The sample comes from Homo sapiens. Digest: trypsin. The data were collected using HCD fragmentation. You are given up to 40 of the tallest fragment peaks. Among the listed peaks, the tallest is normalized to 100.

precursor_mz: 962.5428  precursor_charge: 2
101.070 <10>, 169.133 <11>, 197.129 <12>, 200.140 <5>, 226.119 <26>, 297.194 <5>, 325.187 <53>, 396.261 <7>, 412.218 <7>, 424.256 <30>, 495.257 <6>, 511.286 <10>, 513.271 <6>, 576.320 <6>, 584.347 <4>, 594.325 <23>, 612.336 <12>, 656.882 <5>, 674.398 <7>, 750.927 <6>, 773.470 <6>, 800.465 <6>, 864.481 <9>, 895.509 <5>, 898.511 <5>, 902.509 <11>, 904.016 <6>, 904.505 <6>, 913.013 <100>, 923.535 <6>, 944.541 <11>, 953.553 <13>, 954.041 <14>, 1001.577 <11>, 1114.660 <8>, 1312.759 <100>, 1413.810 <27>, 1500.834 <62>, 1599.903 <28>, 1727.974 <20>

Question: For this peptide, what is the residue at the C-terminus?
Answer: K, that is, lysine.

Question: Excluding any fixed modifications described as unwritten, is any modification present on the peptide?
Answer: No modification to report.

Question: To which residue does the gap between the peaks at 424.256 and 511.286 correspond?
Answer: Gap: 87.030 | Match: serine (S) | Residue mass: 87.032

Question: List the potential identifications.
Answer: VPQVSTPTLVEVSRNLGK
Reliability: 0.99
Next best: -

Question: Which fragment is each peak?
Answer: 101.070 immonium Q | 169.133 a_2 | 197.129 b_2 | 226.119 internal-PQ | 297.194 a_3 | 325.187 b_3 | 396.261 a_4 | 412.218 internal-PQVS | 424.256 b_4 | 511.286 b_5 | 513.271 internal-PQVST | 594.325 b_6-H2O | 612.336 b_6 | 656.882 y_12++ | 674.398 y_6 | 750.927 y_14++ | 773.470 y_7 | 800.465 y_15++ | 864.481 y_16++ | 902.509 y_8 | 904.016 y_17-H2O++ | 904.505 y_17-NH3++ | 913.013 y_17++ | 923.535 b_9 | 953.553 precursor-H2O++ | 954.041 precursor-NH3++ | 1001.577 y_9 | 1114.660 y_10 | 1312.759 y_12 | 1413.810 y_13 | 1500.834 y_14 | 1599.903 y_15 | 1727.974 y_16

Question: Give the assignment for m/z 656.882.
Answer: Identity of m/z 656.882: y_12++ - the last 12 residues (PTLVEVSRNLGK), charge 2+.

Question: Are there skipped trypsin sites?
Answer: Uncut after R14; total 1.